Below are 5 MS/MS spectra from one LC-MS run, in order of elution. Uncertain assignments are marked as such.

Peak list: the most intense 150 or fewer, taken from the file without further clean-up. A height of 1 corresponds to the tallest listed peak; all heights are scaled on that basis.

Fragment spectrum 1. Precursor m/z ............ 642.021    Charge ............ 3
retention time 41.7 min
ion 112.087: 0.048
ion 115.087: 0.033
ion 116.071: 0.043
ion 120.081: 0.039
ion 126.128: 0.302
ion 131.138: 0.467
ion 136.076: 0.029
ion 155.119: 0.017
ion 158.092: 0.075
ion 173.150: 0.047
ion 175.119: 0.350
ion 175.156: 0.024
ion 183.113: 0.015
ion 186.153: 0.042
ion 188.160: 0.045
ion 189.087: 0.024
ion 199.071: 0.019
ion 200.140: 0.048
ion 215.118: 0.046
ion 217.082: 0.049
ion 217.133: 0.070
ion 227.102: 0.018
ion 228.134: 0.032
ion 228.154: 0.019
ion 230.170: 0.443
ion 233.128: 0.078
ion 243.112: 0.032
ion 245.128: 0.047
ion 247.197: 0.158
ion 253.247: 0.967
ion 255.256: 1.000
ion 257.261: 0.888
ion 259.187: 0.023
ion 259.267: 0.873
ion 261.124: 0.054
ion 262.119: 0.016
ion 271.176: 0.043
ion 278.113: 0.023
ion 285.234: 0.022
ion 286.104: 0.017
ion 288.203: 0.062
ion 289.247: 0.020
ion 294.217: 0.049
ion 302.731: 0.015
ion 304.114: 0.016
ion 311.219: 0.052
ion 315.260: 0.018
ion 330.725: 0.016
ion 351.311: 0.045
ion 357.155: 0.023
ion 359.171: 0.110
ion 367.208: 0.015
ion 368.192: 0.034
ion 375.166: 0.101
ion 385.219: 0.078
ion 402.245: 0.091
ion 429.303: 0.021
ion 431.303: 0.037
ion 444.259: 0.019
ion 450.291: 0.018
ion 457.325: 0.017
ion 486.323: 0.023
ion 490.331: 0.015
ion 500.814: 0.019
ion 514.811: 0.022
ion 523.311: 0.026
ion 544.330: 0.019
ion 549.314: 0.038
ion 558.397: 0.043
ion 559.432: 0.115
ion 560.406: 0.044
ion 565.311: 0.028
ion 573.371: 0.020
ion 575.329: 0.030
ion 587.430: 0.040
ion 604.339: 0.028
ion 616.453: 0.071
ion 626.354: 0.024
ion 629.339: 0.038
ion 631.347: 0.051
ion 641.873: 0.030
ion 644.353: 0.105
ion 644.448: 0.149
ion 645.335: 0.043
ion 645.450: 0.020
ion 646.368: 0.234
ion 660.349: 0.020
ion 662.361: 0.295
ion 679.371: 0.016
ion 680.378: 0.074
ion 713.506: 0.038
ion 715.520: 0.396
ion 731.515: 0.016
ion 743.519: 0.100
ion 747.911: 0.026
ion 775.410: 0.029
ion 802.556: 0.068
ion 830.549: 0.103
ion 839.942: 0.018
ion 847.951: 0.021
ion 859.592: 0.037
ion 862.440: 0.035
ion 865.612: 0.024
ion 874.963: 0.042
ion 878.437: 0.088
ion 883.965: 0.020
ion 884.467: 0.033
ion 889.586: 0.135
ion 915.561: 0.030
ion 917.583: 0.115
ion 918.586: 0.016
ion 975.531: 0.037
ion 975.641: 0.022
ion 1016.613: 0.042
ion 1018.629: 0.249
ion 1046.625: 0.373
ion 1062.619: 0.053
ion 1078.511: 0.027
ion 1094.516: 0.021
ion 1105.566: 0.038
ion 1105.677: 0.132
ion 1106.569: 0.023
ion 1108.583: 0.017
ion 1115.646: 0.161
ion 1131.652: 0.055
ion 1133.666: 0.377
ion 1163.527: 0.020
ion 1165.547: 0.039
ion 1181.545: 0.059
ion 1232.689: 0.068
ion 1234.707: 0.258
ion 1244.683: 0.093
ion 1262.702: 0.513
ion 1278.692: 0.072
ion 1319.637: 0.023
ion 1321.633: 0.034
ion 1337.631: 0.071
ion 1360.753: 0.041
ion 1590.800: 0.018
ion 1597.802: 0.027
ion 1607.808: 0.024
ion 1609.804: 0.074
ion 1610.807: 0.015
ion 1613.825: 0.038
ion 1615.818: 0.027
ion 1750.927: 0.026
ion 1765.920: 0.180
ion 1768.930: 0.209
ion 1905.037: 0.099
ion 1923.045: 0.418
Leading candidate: [TMT6plex]-K[TMT6plex]GVSSESEP[Oxidation]FNLR 65%
Annotation:
112.087: R-NH3 immonium
120.081: F immonium
126.128: reporter
131.138: reporter
158.092: y1-NH3
175.119: y1
230.170: cleaved tag
271.176: y2-NH3
286.104: int SSE-H2O
288.203: y2
294.217: b1²⁺
304.114: int SSE
375.166: int P[Oxidation]FN
385.219: y3-NH3
402.245: y3
450.291: b5-H2O²⁺
514.811: b6-H2O²⁺
549.314: y4
559.432: a1
587.430: b1
616.453: a2
644.448: b2
645.335: y5-NH3
645.450: b2 iso1
662.361: y5
679.371: b9-H2O²⁺
715.520: a3
743.519: b3
802.556: a4
830.549: b4
878.437: y7
889.586: a5
917.583: b5
918.586: b5 iso1
1018.629: a6
1046.625: b6
1094.516: y9
1115.646: b7-H2O
1133.666: b7
1163.527: y10-H2O
1181.545: y10
1234.707: a8
1244.683: b8-H2O
1262.702: b8
1337.631: y12

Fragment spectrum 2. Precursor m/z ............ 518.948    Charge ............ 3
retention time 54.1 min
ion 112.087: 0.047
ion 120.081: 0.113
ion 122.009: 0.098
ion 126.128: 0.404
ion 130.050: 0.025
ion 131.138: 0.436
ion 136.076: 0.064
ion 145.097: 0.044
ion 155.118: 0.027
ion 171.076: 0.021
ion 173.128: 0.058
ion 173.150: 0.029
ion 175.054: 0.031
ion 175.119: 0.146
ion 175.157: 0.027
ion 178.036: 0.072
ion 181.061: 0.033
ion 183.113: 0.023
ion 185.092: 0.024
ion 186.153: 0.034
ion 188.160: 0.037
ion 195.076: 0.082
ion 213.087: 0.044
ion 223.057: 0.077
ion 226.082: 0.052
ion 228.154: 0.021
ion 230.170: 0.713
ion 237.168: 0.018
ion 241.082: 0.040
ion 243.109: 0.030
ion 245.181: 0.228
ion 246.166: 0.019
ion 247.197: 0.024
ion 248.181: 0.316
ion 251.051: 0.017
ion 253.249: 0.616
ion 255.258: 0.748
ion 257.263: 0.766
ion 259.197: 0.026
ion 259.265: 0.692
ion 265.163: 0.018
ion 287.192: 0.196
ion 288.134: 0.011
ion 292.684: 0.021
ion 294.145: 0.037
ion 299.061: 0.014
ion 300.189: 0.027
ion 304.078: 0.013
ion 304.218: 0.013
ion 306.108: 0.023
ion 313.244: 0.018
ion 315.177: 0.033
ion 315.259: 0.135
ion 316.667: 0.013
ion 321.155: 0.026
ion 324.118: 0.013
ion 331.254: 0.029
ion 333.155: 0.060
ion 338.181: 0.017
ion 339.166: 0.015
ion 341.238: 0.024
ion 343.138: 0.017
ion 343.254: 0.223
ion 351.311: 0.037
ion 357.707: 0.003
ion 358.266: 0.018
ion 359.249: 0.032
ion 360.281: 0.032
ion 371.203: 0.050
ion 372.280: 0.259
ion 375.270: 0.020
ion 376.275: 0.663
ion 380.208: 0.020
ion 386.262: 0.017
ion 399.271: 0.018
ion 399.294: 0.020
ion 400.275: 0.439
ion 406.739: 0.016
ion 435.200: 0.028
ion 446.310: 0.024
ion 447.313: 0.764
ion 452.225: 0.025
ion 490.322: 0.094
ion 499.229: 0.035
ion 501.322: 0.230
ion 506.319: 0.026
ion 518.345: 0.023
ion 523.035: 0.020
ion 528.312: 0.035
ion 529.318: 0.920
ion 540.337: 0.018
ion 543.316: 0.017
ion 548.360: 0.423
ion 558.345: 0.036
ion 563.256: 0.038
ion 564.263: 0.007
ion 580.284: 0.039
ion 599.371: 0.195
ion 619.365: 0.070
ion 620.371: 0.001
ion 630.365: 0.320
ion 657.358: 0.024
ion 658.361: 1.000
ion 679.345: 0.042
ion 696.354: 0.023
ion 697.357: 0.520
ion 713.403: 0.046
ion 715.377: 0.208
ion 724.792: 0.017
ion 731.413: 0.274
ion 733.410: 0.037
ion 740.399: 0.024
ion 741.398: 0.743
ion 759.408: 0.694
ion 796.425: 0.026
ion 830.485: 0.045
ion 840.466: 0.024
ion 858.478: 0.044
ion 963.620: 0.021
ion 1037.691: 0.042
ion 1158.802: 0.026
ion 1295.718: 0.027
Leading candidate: [+229.1629]-GLEETVC[+45.9877]TAK[+229.1629] 90%
Annotation:
126.128: reporter
131.138: reporter
223.057: int C[+45.9877]T-CO
230.170: cleaved tag
251.051: int C[+45.9877]T
259.197: a1
287.192: b1
358.266: y1-H2O
359.249: y1-NH3
372.280: a2
376.275: y1
400.275: b2
447.313: y2
501.322: a3
529.318: b3
548.360: y3
630.365: a4
658.361: b4
679.345: y4-H2O
697.357: y4
731.413: a5
741.398: b5-H2O
759.408: b5
796.425: y5
830.485: a6
840.466: b6-H2O
858.478: b6

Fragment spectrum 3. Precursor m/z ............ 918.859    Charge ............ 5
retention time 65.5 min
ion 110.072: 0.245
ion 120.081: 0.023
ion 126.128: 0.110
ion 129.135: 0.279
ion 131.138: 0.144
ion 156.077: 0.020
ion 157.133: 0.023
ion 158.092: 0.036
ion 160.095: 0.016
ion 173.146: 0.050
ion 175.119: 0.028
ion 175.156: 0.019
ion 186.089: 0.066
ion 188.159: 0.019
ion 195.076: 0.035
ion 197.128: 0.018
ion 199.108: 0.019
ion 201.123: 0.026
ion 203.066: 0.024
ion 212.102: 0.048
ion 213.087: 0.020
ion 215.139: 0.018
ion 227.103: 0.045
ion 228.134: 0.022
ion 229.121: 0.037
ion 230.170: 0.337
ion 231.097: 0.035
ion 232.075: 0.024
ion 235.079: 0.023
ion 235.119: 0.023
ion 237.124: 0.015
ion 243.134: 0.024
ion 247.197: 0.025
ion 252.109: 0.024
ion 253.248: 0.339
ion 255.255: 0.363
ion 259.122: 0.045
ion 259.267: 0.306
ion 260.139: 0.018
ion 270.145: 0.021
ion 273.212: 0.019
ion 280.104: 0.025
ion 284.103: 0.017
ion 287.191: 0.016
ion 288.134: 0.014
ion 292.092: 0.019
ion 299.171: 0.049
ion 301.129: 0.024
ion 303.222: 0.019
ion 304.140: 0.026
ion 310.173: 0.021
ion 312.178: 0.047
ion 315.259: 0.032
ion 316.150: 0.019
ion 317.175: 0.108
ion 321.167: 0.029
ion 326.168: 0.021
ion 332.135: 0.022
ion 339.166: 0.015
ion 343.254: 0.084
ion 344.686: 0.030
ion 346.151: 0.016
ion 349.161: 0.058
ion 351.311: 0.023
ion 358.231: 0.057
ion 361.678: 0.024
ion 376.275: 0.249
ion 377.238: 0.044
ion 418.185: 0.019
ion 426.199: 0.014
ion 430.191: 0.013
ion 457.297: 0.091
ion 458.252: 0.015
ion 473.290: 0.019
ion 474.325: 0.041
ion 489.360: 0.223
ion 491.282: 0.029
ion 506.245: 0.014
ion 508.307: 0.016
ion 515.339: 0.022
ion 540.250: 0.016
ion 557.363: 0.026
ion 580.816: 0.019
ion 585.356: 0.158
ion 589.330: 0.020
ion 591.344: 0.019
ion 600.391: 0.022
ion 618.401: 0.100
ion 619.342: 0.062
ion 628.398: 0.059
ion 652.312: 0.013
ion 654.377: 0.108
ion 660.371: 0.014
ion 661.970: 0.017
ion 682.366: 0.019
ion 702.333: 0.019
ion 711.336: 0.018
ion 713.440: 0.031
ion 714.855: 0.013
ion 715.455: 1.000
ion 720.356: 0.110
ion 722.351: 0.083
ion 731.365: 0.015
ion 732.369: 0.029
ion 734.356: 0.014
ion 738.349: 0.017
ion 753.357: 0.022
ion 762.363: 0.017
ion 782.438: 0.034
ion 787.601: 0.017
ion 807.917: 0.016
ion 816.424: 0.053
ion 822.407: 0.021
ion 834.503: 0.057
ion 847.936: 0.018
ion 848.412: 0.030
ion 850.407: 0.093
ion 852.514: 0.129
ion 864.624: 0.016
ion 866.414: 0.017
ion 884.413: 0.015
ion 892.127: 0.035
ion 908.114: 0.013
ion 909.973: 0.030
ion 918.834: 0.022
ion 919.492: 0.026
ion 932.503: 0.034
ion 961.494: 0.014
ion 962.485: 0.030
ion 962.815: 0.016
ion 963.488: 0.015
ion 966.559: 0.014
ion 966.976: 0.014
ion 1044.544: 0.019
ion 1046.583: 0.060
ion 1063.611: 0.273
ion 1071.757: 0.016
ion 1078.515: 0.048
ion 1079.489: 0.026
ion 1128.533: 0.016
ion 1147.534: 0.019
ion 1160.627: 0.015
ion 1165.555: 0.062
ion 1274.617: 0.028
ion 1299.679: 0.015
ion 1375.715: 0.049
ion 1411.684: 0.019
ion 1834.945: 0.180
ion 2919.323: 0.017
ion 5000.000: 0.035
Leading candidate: [+229.1629]-FNQCQLDSINALEPDHRVESEAGLTETWNPNHPELK[+229.1629] 90%
Annotation:
110.072: H immonium
120.081: F immonium
126.128: reporter
129.135: reporter
131.138: reporter
158.092: int NA-CO
186.089: int NA
197.128: int LT-H2O
199.108: int EP-CO
201.123: int SI
203.066: int DS
212.102: int NP
213.087: int PD
215.139: int LT
227.103: int EP
228.134: int IN
229.121: int LD
230.170: cleaved tag
231.097: int TE
232.075: int QC
235.119: int HP
243.134: int LE
252.109: int NH
260.139: int TW-CO
288.134: int TW
299.171: int INA
301.129: int WN
316.150: int LDS
349.161: int PNH
358.231: y4²⁺
376.275: y1
377.238: b1
430.191: int DSIN
489.360: y2
491.282: b2
506.245: int PDHR
580.816: y8-NH3²⁺
589.330: y8²⁺
591.344: a3
600.391: y3-H2O
618.401: y3
619.342: b3
682.366: y9²⁺
715.455: y4
722.351: b4
734.356: int PDHRVE
822.407: a5
834.503: y5-H2O
847.936: y12²⁺
850.407: b5
852.514: y5
962.485: y23³⁺
962.815: y23³⁺ iso1
966.559: y6
1046.583: y7-NH3
1063.611: y7
1078.515: b7
1147.534: b8-H2O
1160.627: y8-NH3
1165.555: b8

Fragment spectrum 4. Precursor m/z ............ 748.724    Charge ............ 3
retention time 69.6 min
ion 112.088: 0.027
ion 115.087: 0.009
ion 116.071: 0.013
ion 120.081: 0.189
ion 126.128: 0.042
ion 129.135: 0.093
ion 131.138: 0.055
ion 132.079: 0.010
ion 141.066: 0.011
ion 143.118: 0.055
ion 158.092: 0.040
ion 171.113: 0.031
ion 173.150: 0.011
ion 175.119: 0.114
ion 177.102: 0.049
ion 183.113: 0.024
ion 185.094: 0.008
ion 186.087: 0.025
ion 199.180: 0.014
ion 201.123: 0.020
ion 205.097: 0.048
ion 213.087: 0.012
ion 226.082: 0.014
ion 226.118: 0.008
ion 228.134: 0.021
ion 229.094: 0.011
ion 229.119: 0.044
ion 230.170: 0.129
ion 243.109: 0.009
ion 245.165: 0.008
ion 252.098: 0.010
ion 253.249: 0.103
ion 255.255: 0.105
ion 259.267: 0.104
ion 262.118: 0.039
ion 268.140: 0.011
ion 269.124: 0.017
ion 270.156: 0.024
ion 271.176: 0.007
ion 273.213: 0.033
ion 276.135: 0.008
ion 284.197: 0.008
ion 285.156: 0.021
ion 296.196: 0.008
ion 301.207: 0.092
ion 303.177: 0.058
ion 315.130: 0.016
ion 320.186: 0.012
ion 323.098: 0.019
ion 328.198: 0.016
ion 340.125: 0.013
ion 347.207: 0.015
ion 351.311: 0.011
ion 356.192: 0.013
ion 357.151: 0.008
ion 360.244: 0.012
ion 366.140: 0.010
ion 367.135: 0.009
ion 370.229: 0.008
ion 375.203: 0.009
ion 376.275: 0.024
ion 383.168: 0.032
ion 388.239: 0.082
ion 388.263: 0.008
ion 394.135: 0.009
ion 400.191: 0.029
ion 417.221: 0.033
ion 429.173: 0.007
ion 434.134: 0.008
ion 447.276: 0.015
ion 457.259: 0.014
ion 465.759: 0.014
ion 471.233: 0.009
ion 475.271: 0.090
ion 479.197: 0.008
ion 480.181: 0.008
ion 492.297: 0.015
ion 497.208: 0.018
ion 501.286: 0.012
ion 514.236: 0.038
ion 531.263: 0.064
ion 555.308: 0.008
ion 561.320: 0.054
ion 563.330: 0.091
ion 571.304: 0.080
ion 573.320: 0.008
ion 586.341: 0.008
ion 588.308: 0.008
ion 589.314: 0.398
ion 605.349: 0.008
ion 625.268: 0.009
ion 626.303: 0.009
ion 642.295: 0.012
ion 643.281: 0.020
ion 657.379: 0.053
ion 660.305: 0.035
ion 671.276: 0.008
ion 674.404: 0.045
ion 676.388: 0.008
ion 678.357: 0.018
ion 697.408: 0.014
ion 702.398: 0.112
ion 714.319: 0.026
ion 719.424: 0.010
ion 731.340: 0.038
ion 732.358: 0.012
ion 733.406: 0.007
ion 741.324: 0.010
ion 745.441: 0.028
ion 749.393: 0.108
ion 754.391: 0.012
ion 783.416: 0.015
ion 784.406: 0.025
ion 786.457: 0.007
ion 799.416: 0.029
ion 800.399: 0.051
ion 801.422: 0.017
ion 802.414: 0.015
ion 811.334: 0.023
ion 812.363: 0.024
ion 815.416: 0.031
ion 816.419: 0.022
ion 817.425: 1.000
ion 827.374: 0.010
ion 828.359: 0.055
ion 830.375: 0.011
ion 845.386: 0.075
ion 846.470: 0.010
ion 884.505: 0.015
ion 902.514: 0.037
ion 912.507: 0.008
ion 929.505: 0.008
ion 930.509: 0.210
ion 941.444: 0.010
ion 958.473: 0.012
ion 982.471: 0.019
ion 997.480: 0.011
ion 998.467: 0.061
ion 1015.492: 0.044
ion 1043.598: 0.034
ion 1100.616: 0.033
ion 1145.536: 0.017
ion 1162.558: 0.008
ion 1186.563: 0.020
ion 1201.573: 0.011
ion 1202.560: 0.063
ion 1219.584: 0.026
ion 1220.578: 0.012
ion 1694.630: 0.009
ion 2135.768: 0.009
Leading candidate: unassigned

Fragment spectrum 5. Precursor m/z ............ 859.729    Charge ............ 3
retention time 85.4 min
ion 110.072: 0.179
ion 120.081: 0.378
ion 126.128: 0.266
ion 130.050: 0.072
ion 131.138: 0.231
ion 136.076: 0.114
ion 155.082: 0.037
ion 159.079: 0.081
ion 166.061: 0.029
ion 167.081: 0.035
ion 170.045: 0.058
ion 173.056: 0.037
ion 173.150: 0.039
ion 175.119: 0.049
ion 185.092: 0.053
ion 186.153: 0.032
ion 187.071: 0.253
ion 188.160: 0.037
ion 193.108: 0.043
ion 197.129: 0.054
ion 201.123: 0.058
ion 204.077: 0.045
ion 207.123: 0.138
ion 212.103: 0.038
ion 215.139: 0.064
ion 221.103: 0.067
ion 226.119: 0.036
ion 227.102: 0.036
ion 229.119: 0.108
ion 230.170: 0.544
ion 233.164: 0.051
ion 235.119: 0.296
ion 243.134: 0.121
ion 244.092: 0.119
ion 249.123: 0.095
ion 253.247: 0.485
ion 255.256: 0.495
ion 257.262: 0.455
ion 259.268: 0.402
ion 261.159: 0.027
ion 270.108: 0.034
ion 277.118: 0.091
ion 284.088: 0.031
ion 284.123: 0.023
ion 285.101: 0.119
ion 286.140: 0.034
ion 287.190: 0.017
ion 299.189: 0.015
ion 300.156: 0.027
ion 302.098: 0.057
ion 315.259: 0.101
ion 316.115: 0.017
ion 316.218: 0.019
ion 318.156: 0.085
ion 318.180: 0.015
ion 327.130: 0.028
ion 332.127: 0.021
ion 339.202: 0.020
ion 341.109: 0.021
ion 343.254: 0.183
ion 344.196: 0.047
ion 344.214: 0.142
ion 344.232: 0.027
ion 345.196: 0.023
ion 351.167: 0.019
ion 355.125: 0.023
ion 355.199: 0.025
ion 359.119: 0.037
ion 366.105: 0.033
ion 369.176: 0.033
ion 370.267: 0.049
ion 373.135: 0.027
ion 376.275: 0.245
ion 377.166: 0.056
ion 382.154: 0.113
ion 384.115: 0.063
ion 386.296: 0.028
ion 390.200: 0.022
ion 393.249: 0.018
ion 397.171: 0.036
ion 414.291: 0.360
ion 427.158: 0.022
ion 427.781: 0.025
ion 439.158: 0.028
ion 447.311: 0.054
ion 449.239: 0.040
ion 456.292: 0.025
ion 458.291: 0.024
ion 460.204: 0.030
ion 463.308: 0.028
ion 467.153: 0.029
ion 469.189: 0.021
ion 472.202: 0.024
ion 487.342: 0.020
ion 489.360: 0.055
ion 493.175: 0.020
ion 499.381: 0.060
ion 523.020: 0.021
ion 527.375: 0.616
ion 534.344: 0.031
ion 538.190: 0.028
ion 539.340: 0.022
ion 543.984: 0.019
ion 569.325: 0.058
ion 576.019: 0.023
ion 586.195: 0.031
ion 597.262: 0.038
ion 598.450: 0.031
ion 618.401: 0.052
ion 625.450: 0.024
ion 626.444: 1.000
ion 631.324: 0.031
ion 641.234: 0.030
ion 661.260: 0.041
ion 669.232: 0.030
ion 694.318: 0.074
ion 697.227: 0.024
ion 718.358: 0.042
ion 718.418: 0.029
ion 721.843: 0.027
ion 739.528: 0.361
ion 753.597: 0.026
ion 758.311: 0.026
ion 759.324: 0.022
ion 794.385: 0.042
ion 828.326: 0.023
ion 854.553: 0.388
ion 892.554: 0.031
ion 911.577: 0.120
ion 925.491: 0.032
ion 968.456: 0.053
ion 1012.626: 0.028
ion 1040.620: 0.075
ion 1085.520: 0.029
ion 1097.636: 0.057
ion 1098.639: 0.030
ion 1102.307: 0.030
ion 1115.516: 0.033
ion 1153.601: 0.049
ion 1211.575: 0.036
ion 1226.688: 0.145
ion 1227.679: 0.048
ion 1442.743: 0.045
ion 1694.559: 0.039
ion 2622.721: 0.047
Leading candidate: [+229.1629]-IALVIDGEGELEMAC[+45.9877]PHM[+15.9949]PSSS 60% / [+229.1629]-IALVIDGEGELEM[+15.9949]AC[+45.9877]PHMPSSS 15% / [+229.1629]-IALVIDGEGELEMAC[+45.9877]PH[+15.9949]MPSSS 10%
Annotation, taking the likeliest candidate:
110.072: H immonium
126.128: reporter
131.138: reporter
230.170: cleaved tag
244.092: int GEG
284.088: int DGE-H2O
286.140: int IDG
300.156: int GEL
302.098: int DGE
315.259: a1
316.115: int EGE
332.127: int EMA
343.254: b1
359.119: int DGEG
373.135: int GEGE
377.166: y4
382.154: int PHM[+15.9949]
384.115: int C[+45.9877]PH
386.296: a2
414.291: b2
460.204: y5-CH4SO
469.189: int HM[+15.9949]PS
499.381: a3
527.375: b3
597.262: y6-CH4SO
598.450: a4
626.444: b4
661.260: y6
694.318: y7-CH4SO
739.528: b5
758.311: y7
854.553: b6
911.577: b7
1012.626: a8
1040.620: b8
1097.636: b9
1098.639: b9 iso1
1226.688: b10

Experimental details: Sample species: Lathyrus oleraceus subsp. oleraceus. Yellow pea seeds were treated with radio frequency processing and the protein isolate was analysed by TMT-labelled global proteomics. Runs are fractions of two TMT plexes; the mixed conditions are labelled within each run. Sample conditions: material: seed protein isolate. Protease: trypsin. Data acquired on Q Exactive.